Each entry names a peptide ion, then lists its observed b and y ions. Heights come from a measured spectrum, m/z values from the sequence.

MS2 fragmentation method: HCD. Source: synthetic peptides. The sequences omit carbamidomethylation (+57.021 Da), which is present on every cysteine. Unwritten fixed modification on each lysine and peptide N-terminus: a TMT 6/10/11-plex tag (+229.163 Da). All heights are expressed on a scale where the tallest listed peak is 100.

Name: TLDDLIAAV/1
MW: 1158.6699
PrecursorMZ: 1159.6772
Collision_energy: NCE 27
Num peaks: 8
331.218 6 b1
444.302 9 b2
559.329 28 b3
674.356 57 b4
787.440 58 b5
900.524 100 b6
971.561 77 b7
1042.598 62 b8

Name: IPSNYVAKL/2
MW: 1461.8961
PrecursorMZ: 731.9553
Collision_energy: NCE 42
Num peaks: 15
343.254 100 b1
440.307 3 b2
489.360 31 y2
527.339 3 b3
560.397 46 y3
641.382 8 b4
659.465 17 y4
666.408 2 b8++
804.445 7 b5
822.529 7 y5
903.514 5 b6
936.572 4 y6
974.551 3 b7
1023.604 6 y7
1120.656 29 y8

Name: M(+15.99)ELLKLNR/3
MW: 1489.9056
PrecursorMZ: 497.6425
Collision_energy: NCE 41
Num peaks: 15
175.119 100 y1
289.162 11 y2
377.206 6 b1
380.256 9 y4++
402.246 14 y3
436.798 11 y5++
493.340 34 y6++
506.248 14 b2
545.341 11 b5++
557.861 51 y7++
601.883 3 b6++
619.332 6 b3
759.504 6 y4
872.588 9 y5
985.672 6 y6

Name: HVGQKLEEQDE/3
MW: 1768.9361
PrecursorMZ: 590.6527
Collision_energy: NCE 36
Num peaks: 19
148.060 29 y1
184.118 2 b1++
233.652 3 b2++
262.163 7 b3++
263.087 38 y2
326.192 16 b4++
367.229 51 b1
391.146 7 y3
466.298 27 b2
504.821 100 b5++
520.189 2 y4
523.319 11 b3
561.363 66 b6++
625.885 94 b7++
651.378 4 b4
690.406 67 b8++
754.435 23 b9++
811.949 18 b10++
1119.573 1 y7

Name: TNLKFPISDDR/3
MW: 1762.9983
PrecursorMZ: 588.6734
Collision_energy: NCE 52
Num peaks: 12
175.119 100 y1
290.146 89 y2
331.218 17 b1
405.173 3 y3
445.261 41 b2
458.305 22 b4++
492.205 5 y4
531.839 4 b5++
558.345 13 b3
605.289 1 y5
702.342 7 y6
849.410 2 y7

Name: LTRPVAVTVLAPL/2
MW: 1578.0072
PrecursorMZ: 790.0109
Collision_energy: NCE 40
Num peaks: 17
229.155 100 y2
300.192 6 y3
343.254 5 b1
434.284 5 b6++
444.302 3 b2
483.819 9 b7++
534.342 63 b8++
583.877 46 b9++
600.403 6 b3
640.419 22 b10++
675.937 4 b11++
867.561 3 b6
966.630 3 b7
1067.677 12 b8
1166.746 11 b9
1279.830 7 b10
1350.867 3 b11

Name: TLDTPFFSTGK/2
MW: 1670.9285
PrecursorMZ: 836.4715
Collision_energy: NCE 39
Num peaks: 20
331.218 31 b1
376.276 12 y1
433.297 23 y2
444.302 13 b2
534.345 16 y3
559.329 100 b3
621.377 25 y4
660.377 26 b4
757.429 2 b5
768.445 17 y5
904.498 8 b6
915.514 6 y6
1012.567 34 y7
1051.566 6 b7
1113.614 19 y8
1138.598 2 b8
1228.641 6 y9
1239.646 2 b9
1296.667 1 b10
1341.725 4 y10